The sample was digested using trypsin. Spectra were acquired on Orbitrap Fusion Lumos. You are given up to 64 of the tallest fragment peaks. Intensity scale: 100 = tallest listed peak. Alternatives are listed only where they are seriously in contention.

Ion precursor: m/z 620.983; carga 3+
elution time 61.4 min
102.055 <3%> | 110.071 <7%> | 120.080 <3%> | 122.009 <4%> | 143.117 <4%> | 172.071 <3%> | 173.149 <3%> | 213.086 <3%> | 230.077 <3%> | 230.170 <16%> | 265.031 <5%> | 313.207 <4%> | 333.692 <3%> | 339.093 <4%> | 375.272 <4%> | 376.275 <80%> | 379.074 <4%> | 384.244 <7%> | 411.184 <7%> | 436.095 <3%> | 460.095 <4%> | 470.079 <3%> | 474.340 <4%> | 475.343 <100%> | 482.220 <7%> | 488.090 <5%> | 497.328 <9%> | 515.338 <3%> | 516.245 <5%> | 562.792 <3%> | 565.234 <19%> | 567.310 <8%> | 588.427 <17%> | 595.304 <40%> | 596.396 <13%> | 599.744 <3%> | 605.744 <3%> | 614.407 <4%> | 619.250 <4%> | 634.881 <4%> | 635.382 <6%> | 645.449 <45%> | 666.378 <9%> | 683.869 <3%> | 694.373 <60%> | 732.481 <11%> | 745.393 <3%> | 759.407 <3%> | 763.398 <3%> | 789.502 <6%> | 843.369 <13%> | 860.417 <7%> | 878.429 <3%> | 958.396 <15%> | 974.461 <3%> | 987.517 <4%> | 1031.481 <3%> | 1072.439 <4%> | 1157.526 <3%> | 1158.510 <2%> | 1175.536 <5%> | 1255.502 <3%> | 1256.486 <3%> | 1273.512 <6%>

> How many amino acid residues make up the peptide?
13 residues long.

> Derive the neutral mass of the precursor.
1859.927 Da [(m/z − 1.00728) × 3].

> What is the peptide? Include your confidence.
(+229.16)-T(+79.97)ALVC(+45.99)DNGSGLVK(+229.16) (confidence 0.99)

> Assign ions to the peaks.
- internal-NG, 172.071
- internal-DN, 230.077
- cleaved tag, 230.170
- internal-C(+45.99)D, 265.031
- y1, 376.275
- internal-C(+45.99)DN, 379.074
- b2-H3PO4, 384.244
- b1, 411.184
- internal-C(+45.99)DNG, 436.095
- y2, 475.343
- b2, 482.220
- b3-H3PO4, 497.328
- a3, 567.310
- y3, 588.427
- b3, 595.304
- b4-H3PO4, 596.396
- y4, 645.449
- a4, 666.378
- b4, 694.373
- y5, 732.481
- b5-H3PO4, 745.393
- y6, 789.502
- b5, 843.369
- b6-H3PO4, 860.417
- b6, 958.396
- b7-H3PO4, 974.461
- b8-H3PO4, 1031.481
- b7, 1072.439
- b10-H3PO4, 1175.536
- b10-H2O, 1255.502
- b10-NH3, 1256.486
- b10, 1273.512

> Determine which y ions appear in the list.
y1, y2, y3, y4, y5 and y6.

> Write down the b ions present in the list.
b1, b2, b3, b4, b5, b6, b7 and b10.